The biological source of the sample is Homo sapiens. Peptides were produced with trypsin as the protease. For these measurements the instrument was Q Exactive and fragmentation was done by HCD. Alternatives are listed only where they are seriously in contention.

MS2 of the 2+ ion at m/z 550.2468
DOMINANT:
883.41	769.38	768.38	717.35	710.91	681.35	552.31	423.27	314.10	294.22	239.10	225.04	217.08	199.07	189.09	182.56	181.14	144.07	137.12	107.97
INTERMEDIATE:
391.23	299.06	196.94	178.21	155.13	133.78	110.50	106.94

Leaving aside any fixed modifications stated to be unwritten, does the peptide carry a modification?
Yes, namely a heavy SILAC label on R9.

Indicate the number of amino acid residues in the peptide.
The peptide is 9 residues long.

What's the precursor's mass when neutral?
1098.479 Da. Working: subtract the proton mass 1.00728 from the m/z, then multiply by 2.

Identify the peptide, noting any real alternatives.
DTDSEEEIR[+6.0201] (confidence 0.99)

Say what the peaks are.
181.14: y1, 189.09: a2, 199.07: b2-18, 217.08: b2, 294.22: y2, 314.10: b3-18, 423.27: y3, 552.31: y4, 681.35: y5, 768.38: y6, 883.41: y7

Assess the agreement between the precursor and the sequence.
A theoretical m/z of 550.2459 puts the error at +1.6 ppm.